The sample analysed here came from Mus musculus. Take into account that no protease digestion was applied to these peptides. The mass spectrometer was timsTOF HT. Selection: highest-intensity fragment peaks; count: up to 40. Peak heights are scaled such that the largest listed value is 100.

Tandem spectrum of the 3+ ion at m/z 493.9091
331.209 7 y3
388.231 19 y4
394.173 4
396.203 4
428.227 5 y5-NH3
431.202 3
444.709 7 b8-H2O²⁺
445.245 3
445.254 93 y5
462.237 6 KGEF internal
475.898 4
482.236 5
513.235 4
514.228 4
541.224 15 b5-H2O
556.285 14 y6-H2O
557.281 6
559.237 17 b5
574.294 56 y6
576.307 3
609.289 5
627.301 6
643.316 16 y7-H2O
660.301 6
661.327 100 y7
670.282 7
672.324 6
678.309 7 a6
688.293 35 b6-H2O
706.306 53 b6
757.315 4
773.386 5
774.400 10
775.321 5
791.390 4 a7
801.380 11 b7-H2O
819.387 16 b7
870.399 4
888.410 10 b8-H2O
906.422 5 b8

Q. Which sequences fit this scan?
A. EDKGEFLSEGGGVR
Est. probability: 99%

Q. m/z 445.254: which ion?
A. At m/z 445.254: y5, corresponding to the last 5 residues (GGGVR), charge 1+.

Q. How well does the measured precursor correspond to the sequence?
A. Theory gives m/z 493.9073; the error is then +3.6 ppm.

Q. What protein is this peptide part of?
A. Fibrinogen alpha chain (Fga, E9PV24), residues 23 to 36.